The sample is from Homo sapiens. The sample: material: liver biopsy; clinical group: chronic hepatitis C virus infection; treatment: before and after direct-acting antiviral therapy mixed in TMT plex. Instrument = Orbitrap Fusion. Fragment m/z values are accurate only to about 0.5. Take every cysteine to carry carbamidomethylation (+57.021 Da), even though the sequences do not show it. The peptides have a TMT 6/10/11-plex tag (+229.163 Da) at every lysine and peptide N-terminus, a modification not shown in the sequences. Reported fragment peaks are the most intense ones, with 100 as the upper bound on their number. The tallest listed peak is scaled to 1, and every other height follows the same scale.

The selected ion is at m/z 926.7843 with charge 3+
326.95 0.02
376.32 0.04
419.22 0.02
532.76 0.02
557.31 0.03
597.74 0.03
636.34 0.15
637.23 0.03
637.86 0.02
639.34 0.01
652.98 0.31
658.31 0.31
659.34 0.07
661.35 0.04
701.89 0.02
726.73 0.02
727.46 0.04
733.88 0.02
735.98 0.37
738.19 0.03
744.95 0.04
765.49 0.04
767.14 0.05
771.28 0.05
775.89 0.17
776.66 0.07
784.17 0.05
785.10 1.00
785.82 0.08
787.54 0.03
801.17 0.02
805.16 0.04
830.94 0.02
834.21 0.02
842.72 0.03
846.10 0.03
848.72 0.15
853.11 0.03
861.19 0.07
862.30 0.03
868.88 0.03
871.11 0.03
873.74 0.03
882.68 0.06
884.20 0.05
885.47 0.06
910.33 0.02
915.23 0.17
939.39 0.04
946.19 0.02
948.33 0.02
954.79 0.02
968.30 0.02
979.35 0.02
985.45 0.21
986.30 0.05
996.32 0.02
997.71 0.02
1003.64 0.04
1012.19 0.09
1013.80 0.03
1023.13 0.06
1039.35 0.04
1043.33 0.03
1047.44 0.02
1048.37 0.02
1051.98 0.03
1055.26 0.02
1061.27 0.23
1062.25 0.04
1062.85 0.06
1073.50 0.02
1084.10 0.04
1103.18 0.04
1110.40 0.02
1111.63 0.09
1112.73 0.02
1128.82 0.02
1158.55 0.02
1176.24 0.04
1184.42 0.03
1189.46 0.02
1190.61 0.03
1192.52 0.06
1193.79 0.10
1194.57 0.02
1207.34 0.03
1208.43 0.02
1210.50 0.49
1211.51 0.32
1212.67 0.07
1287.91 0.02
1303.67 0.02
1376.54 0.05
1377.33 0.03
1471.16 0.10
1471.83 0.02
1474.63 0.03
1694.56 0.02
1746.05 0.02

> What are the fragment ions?
376.32	y1
557.31	b4
636.34	y3
637.23	y3 iso1
652.98	y11++
658.31	b5
659.34	b5 iso1
735.98	y13-H3PO4++ or y12++
765.49	y4
775.89	y13-H2O++
785.10	y13++
785.82	b14-H3PO4++
848.72	y14++ or y15-H3PO4++
915.23	b18-H3PO4++
985.45	b8
986.30	b8 iso1
996.32	y7
1012.19	y18-H3PO4++ or y17++
1023.13	b20-H3PO4++
1061.27	y18++
1111.63	y19++ or b21-H2O++
1190.61	y10-NH3
1192.52	b10-H2O
1193.79	b22-NH3++ or b10-NH3
1210.50	b10
1211.51	b10 iso1
1474.63	b12

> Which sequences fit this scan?
GQAATPETPQPS[+79.9663]PPGGSGSEPYK (0.95)

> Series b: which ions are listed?
b4, b5, b8, b10 and b12.

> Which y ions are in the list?
y1, y3, y4, y7, y11, y13 and y18.

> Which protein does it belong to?
Hepatocyte nuclear factor 4-alpha (HNF4A, P41235), residues 425 to 447.

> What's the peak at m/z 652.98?
m/z 652.98 is assigned as y11++, that is, the last 11 residues (PPGGSGSEPYK), charge 2+.